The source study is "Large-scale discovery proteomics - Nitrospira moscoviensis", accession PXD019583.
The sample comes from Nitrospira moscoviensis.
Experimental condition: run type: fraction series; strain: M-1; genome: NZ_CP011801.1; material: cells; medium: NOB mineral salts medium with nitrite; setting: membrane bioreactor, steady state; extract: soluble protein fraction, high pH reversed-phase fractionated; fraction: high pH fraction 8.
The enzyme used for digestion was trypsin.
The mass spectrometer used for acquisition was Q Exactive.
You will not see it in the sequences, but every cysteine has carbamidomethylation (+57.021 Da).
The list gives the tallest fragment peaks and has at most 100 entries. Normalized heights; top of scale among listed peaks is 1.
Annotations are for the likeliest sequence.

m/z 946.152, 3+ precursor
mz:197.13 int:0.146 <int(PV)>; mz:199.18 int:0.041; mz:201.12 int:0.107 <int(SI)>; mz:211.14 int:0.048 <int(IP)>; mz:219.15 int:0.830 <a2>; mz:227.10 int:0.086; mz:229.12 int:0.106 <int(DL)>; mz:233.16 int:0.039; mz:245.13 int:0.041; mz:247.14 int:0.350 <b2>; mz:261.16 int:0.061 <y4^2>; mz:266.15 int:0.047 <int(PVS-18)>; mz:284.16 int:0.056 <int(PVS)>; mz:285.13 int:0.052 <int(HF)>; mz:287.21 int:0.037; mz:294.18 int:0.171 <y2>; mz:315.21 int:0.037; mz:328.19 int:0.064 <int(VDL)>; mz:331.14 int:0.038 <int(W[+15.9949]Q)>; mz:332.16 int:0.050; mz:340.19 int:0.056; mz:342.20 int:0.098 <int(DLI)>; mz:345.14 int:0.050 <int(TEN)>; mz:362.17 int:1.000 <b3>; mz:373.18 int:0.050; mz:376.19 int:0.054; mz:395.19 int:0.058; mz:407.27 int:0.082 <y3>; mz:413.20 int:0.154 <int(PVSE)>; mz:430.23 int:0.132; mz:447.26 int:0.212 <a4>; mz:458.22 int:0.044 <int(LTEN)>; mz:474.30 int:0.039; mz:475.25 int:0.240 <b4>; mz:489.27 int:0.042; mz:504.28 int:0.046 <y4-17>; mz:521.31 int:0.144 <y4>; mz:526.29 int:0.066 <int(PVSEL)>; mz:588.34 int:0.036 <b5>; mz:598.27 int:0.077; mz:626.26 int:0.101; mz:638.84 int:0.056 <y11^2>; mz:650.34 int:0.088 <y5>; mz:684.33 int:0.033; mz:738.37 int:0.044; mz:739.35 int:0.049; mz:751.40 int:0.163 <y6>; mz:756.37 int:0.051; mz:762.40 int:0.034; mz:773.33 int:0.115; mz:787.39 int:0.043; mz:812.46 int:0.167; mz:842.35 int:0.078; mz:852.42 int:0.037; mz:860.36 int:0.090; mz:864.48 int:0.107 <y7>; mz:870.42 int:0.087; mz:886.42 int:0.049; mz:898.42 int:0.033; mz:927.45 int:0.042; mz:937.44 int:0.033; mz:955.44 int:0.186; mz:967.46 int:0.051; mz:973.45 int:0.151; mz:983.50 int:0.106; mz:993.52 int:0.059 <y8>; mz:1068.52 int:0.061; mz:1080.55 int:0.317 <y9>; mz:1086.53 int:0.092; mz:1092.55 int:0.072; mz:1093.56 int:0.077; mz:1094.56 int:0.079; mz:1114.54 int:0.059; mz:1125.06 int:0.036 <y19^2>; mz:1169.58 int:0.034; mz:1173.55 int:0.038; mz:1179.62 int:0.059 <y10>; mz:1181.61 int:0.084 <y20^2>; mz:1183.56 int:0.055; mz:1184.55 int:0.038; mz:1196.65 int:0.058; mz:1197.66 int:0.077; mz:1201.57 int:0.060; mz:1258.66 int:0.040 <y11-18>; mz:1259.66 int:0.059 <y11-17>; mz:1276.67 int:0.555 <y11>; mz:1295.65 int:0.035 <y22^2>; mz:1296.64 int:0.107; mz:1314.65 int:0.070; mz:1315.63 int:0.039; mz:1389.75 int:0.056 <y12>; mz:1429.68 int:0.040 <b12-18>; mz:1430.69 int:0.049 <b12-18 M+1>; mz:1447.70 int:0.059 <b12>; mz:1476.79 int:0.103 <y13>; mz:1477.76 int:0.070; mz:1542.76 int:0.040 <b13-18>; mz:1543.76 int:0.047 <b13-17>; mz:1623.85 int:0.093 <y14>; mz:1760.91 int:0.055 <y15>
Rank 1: FVDLIGTW[+15.9949]QHFSIPVSELTENLFK, 60%